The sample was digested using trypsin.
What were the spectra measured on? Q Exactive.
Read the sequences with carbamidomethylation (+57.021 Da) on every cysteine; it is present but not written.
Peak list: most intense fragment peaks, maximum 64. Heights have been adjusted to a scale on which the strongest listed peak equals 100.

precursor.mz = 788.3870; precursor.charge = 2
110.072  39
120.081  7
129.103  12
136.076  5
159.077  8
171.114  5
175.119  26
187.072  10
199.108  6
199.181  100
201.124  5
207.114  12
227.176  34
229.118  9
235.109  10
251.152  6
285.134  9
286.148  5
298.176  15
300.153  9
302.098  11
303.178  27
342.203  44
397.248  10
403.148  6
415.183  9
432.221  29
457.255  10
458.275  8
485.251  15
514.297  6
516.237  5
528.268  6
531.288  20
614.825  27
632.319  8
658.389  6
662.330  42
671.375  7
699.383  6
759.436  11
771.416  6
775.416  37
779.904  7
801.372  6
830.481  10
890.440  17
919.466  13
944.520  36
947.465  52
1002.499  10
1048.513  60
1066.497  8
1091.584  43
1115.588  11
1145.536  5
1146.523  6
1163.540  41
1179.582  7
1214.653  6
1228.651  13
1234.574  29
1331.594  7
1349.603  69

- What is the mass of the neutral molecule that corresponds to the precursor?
  Computed: 1574.759 Da. Method: (m/z − 1.00728) × 2.

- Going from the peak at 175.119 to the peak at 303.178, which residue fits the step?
  A gap of 128.059 fits glutamine (Q), residue mass 128.059.

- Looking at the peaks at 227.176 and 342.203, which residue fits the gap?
  The gap comes to 115.027. The residue that fits is aspartate (D), residue mass 115.027.

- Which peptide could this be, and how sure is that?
  ILDADSGDIMLEQR (high)

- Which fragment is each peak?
  175.119 (y1) | 303.178 (y2) | 432.221 (y3) | 1048.513 (y9) | 1163.540 (y10) | 1234.574 (y11) | 1349.603 (y12) | 227.176 (b2) | 342.203 (b3) | 528.268 (b5) | 286.148 (y2-NH3) | 771.416 (y6-H2O) | 1145.536 (y10-H2O) | 1331.594 (y12-H2O) | 199.181 (a2) | 159.077 (int. DA-CO) | 187.072 (int. DA) | 201.124 (int. LD-CO) | 229.118 (int. LD) | 300.153 (int. LDA) | 302.098 (int. DAD) | 415.183 (int. LDAD)

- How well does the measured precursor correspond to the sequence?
  The theoretical value, m/z 788.3878, yields a relative error of -1.0 ppm.